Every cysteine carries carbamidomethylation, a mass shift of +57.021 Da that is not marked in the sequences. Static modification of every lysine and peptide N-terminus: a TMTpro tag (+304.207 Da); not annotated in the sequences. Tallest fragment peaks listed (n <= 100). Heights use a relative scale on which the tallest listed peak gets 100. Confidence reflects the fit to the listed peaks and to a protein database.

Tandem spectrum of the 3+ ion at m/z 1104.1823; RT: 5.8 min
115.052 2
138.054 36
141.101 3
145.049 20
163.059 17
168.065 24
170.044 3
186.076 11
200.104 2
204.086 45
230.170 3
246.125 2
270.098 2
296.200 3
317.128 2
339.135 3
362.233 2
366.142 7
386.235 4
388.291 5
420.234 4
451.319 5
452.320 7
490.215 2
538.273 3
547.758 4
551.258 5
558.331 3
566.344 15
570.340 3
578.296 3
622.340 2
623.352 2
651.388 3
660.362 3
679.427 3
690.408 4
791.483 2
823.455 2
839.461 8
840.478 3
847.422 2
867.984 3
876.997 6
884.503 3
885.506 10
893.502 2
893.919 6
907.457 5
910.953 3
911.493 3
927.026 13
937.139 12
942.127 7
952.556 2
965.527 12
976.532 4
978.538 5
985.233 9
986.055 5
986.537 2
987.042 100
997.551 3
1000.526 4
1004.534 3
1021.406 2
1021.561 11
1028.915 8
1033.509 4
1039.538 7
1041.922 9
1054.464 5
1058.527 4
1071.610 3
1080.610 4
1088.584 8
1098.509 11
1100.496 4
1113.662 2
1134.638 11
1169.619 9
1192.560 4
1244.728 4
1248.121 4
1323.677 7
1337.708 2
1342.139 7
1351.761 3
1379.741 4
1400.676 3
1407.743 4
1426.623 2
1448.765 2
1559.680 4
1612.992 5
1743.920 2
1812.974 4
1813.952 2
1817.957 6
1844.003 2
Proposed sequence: N[Glycan:HexNAc2Hex7]VTAQICIDK
Probability correct: 90%
Mods: an N-glycan of composition HexNAc2Hex7 on N1 | Monoisotopic mass: 3309.5288 Da | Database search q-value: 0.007 | From protein: Collagen alpha-1(VI) chain (COL6A1, P12109) | Residues: 804-813 | Precursor neutral mass: 3309.525 Da | Residues whose order the peaks leave open: V2-A4
Fragment assignments: 138.054 HexNAc fragment, 168.065 HexNAc-2H2O, 186.076 HexNAc-H2O, 200.104 AQ internal, 204.086 HexNAc, 366.142 HexHexNAc, 420.234 y(4)(2+), 451.319 y(1), 566.344 y(2), 679.427 y(3), 690.408 b(4), 839.461 y(4), 885.506 Y0(2+), 952.556 y(5), 987.042 Y1(2+), 1080.610 y(6), 1088.584 Y2(2+), 1169.619 Y3(2+), 1351.761 y(9)

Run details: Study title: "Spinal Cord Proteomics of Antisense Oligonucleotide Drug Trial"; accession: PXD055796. organism=Homo sapiens. The sample: run type: fraction series; material: spinal cord tissue; extract: high-pH reversed-phase peptide fraction; fraction: 86. Proteins were cut into peptides with trypsin. The instrument in this experiment was Orbitrap Astral; ions were fragmented by HCD.